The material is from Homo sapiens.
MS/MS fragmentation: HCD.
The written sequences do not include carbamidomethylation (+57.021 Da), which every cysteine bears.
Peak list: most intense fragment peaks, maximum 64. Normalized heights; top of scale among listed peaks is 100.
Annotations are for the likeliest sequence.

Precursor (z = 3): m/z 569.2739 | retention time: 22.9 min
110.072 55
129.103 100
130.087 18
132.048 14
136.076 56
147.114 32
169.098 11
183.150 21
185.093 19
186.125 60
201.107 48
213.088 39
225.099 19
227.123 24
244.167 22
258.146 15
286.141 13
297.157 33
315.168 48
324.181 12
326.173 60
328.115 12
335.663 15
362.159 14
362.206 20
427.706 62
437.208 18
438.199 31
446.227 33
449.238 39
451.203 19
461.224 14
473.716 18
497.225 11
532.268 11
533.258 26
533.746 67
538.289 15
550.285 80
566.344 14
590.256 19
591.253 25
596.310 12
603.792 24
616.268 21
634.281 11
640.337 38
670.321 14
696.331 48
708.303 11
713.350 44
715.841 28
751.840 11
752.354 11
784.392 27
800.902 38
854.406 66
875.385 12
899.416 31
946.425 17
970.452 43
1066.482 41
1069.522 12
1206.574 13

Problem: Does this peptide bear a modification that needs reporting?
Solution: No reportable modification.

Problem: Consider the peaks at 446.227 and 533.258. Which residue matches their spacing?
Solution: The residue matching the gap of 87.031 is serine (S), residue mass 87.032.

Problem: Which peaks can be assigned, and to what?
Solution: 147.114 is y1; 446.227 is y4; 533.258 is y5; 670.321 is y6; 335.663 is y6++; 854.406 is y8; 427.706 is y8++; 1066.482 is y10; 533.746 is y10++; 696.331 is y13++; 186.125 is b2; 315.168 is b3; 640.337 is b6; 129.103 is y1-H2O; 130.087 is y1-NH3; 751.840 is y14-H2O++; 169.098 is b2-NH3; 297.157 is b3-H2O; 326.173 is internal PLD; 328.115 is internal DPD; 110.072 is H immonium

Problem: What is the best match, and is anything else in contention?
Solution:
  GKEPLDPDPSHSPSDK (confidence 0.99)

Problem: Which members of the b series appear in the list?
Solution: b2, b3 and b6.